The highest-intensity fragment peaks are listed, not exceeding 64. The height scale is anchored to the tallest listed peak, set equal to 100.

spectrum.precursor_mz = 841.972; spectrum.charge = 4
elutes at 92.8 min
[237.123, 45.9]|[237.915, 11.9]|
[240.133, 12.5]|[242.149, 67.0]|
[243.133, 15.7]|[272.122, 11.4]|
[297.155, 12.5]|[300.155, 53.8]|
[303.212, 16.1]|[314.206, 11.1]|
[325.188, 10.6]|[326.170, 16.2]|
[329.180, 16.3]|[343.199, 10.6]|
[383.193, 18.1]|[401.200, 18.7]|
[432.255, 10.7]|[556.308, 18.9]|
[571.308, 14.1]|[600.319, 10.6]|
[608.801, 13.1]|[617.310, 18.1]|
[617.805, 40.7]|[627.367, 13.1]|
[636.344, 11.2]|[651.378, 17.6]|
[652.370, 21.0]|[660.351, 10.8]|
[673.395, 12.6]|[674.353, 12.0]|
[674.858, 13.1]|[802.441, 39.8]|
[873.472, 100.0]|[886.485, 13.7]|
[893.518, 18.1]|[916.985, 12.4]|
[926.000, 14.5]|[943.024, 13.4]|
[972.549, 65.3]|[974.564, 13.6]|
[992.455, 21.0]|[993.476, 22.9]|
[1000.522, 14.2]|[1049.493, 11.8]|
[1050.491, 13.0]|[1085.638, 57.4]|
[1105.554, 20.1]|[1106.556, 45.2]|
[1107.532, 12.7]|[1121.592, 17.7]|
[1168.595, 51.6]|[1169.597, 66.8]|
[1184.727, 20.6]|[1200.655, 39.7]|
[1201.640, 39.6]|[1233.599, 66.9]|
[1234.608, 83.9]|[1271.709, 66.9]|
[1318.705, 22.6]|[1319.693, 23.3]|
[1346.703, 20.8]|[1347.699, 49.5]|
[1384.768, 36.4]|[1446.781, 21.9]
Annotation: {"303.212": "y2 +KR", "432.255": "y3 +E", "673.395": "y5 +QL", "802.441": "y6 +E", "873.472": "y7 +A", "972.549": "y8 +V", "1085.638": "y9 +L", "1200.655": "y10 +D", "1271.709": "y11 +A", "636.344": "y11^2+", "1384.768": "y12 +L", "242.149": "b2 +QL", "343.199": "b3 +T", "1446.781": "y26-NH3^2+", "325.188": "b3-H2O", "326.170": "b3-NH3", "651.378": "b6-H2O", "652.370": "b6-NH3", "893.518": "b8-H2O", "926.000": "b17-NH3^2+", "300.155": "int(LDA)", "314.206": "int(SLL)", "329.180": "int(TIN)"}
What it could be:
  QLTINVLEVEKVDLDASLLADLVAEQLEKR (prob. 90%)
Mods: none | Theoretical neutral mass: 3363.8501 Da | From protein: Small ribosomal subunit protein uS3c (rps3, A0T0I5) | Protein positions: 102-131 | Precursor neutral mass: 3363.859 Da | Residues the ladder does not order: Q1-L2, I4-L18, Q26-L27, K29-R30

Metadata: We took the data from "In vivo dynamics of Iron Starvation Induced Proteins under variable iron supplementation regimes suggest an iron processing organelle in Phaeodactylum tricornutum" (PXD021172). The sample originates from Phaeodactylum tricornutum. Sample conditions: material: cells. For digestion, trypsin was used. Spectrometer: Q Exactive Plus.